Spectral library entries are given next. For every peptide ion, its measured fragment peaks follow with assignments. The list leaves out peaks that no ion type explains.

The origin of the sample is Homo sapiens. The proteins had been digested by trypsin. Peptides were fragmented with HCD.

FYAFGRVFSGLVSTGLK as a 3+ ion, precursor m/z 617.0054
147.113 (124) = y1
207.112 (23) = int(YA-28)
235.107 (101) = int(YA)
283.143 (519) = a2
311.139 (186) = b2
382.174 (32) = b3
418.263 (37) = y4
505.297 (97) = y5
604.363 (35) = y6
660.882 (85) = y13^2+
661.385 (100) = y13^2+ isotope
734.419 (303) = y14^2+
769.936 (999) = y15^2+
774.468 (35) = y8
851.461 (169) = y16^2+
851.969 (214) = y16^2+ isotope
861.500 (98) = y9
1008.569 (37) = y10
Estimated probability: 0.98

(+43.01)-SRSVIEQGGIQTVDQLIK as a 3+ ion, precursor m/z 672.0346
147.112 (322) = y1
187.144 (189) = y3^2+
228.133 (234) = int(GGI)
260.196 (185) = y2
357.176 (91) = int(DQL)
473.244 (101) = b4
586.329 (516) = b5
616.366 (267) = y5
715.374 (373) = b6
816.479 (570) = y7
843.431 (280) = b7
900.452 (200) = b8
927.506 (342) = y8-17
940.455 (196) = b9-17
944.543 (433) = y8
957.471 (999) = b9
1042.567 (184) = a10
1070.561 (239) = b10
1114.639 (96) = y10
1171.663 (182) = y11
Estimated probability: 0.99

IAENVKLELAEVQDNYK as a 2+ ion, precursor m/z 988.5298
129.103 (446) = y1-18
136.077 (354) = imm Y
147.114 (135) = y1
185.130 (309) = b2
297.121 (146) = int(AEN-18)
300.157 (133) = int(AEV)
310.179 (319) = y2
314.172 (144) = b3
315.132 (365) = int(AEN)
343.166 (162) = int(ENV)
414.202 (385) = int(AENV)
424.224 (451) = y3
428.218 (515) = b4
475.224 (328) = y8-17^2+
499.293 (336) = a5
510.261 (133) = b5-17
527.285 (668) = b5
539.254 (511) = y4
667.314 (357) = y5
725.379 (150) = y12^2+
766.387 (471) = y6
768.470 (565) = b7
895.425 (518) = y7
897.508 (455) = b8
966.463 (694) = y8
979.542 (283) = precursor-18^2+
980.006 (339) = precursor-17^2+
1079.551 (584) = y9
1208.588 (923) = y10
1210.672 (151) = b11
1321.671 (999) = y11
1449.774 (845) = y12
Estimated probability: 0.99

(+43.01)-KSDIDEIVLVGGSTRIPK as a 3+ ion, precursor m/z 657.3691
147.113 (113) = y1
185.164 (71) = int(IV-28)
213.159 (55) = int(IV)
214.118 (70) = int(VGG)
244.165 (107) = y2
408.238 (71) = y8^2+
457.774 (101) = y9^2+
472.238 (65) = b8^2+
514.313 (63) = y10^2+
651.694 (257) = precursor-17^3+
731.315 (80) = b6
742.428 (56) = y14^2+
758.455 (155) = y7
815.471 (999) = y8
827.373 (102) = b7-17
844.403 (160) = b7
856.469 (56) = y16^2+
899.999 (171) = y17^2+
900.495 (221) = y17^2+ isotope
914.543 (452) = y9
926.449 (180) = b8-17
943.470 (154) = b8
1027.622 (282) = y10
1039.529 (120) = b9-17
1056.563 (64) = b9
Estimated probability: 0.99